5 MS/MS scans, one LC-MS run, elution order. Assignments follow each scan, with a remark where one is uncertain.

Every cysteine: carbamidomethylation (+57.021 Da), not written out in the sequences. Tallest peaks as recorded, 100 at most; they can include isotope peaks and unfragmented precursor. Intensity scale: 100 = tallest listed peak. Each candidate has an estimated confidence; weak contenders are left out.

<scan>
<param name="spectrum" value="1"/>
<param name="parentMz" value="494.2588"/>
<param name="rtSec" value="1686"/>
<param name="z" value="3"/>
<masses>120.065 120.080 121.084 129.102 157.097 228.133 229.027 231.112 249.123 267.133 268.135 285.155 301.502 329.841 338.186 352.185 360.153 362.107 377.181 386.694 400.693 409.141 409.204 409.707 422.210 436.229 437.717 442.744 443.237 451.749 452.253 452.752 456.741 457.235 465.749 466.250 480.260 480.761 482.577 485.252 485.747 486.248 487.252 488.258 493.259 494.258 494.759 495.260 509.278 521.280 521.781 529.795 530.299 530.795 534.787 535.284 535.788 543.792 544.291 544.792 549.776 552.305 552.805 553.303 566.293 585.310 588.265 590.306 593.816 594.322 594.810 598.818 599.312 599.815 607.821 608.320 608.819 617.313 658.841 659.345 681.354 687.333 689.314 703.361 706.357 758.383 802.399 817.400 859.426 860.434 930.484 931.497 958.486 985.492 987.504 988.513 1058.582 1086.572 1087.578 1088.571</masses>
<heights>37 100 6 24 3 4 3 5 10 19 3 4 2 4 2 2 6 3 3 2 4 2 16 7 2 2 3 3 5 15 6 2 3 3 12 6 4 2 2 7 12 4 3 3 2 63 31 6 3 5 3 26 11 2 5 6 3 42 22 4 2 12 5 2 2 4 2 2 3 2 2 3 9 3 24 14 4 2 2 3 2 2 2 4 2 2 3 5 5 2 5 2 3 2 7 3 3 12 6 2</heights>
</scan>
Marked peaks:
267.13  y2
1086.57  b10
543.79  b10(2+)
607.82  b11(2+)
249.12  y2-18
377.18  y3-18
534.79  b10-18(2+)
535.28  b10-17(2+)
598.82  b11-18(2+)
1058.58  a10
488.26  precursor-18(3+)
494.26  precursor(3+)
120.08  immonium F
121.08  immonium F iso1
268.14  y2 iso1
535.79  b10-17(2+) iso1
544.29  b10(2+) iso1
544.79  b10(2+) iso2
608.32  b11(2+) iso1
608.82  b11(2+) iso2
1087.58  b10 iso1
First choice: KADTISKNDLQTF (confidence 0.65); alternatively none of these (confidence 0.35)

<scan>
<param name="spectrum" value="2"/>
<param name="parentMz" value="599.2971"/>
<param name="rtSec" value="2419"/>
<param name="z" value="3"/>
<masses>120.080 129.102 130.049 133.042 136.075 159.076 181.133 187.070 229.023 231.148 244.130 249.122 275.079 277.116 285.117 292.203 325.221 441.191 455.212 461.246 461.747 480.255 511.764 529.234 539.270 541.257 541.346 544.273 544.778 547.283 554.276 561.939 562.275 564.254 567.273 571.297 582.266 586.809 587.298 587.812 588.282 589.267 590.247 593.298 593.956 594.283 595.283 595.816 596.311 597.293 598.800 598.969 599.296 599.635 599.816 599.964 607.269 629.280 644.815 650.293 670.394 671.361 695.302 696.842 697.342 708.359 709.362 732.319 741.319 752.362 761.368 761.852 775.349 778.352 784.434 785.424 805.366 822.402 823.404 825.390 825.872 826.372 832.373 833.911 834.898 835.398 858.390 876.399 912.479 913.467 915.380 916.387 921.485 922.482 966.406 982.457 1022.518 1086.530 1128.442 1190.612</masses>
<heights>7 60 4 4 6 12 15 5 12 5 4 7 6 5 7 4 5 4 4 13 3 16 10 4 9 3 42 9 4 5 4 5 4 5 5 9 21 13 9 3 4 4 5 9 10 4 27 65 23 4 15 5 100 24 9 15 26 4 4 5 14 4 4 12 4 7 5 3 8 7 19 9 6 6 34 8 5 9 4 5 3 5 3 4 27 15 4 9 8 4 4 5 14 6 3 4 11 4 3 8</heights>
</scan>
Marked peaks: none
First choice: unassigned

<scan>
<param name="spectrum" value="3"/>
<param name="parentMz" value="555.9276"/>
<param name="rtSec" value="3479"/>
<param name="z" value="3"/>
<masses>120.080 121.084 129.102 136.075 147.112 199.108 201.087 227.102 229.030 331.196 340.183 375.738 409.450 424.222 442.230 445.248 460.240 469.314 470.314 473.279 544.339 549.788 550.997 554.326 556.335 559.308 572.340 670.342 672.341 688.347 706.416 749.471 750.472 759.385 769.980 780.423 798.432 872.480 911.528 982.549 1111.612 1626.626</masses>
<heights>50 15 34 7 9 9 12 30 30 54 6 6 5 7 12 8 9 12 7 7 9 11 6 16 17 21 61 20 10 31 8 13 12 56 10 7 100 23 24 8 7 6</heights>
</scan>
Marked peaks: none
First choice: unassigned

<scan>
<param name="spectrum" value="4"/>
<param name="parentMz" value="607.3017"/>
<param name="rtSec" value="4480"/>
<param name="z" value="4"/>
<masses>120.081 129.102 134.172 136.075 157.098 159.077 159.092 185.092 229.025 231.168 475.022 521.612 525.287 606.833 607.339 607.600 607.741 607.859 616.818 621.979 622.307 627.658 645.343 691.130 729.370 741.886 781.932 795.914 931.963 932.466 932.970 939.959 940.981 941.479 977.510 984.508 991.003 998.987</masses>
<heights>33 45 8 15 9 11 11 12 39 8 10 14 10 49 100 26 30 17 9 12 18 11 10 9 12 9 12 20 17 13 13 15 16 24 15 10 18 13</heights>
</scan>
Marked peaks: none
First choice: unassigned

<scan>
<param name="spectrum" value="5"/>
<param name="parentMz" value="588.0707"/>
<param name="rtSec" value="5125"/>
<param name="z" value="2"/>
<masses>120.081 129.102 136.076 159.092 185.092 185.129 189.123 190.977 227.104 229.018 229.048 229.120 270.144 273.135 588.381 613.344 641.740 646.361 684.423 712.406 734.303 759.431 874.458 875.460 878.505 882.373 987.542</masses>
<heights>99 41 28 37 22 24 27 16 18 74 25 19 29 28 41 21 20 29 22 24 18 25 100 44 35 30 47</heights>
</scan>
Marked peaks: none
First choice: no confident match

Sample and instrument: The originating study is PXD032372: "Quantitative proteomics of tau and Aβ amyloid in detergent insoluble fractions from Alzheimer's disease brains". The specimen is from Homo sapiens. Digestion enzyme: Lys-N. Acquisition: HCD on Orbitrap Eclipse.